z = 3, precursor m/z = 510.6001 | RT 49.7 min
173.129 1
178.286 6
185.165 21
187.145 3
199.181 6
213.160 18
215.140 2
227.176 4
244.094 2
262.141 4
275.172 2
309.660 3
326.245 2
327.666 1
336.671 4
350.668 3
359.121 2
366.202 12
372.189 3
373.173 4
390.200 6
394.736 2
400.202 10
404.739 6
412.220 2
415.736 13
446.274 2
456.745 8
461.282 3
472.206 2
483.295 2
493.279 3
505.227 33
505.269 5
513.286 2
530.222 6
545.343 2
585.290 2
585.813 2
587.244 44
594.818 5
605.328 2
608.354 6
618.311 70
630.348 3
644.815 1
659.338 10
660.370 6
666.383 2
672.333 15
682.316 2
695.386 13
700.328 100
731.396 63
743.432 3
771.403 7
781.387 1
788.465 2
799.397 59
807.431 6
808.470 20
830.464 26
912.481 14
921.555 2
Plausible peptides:
#1 REEDGIVLIDQDK [confident, 99%]
Modified residues: none
Elemental formula: C64H108N18O25
Calculated mass: 1528.7733 Da
Mass error: +3.4 ppm
Bond coverage: 8 of 12
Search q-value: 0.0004
Neutral mass: 1528.778 Da
What each peak is: 185.17 IV-CO internal, 199.18 LI-CO internal, 213.16 IV internal, 227.18 LI internal, 244.09 DQ internal, 262.14 y2, 309.66 y5++, 326.25 IVL internal, 350.67 b6++, 359.12 DQD internal, 366.20 y6++, 372.19 y3-H2O, 373.17 y3-NH3, 390.20 y3, 400.20 b7++, 415.74 y7++, 456.75 b8++, 472.21 IDQD internal, 505.23 y4, 513.29 b9++, 530.22 b4, 587.24 b5, 618.31 y5, 672.33 a6, 682.32 b6-H2O, 700.33 b6, 731.40 y6, 771.40 a7, 781.39 b7-H2O, 799.40 b7, 830.46 y7, 912.48 b8

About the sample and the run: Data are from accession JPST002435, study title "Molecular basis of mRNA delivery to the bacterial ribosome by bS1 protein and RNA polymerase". The sample is from Escherichia coli. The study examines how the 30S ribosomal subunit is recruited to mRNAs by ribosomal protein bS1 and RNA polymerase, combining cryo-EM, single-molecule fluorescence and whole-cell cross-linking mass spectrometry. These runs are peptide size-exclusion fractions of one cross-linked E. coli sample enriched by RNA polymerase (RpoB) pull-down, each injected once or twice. The digesting enzyme was trypsin. Instrument: Orbitrap Fusion Lumos; fragmentation: HCD.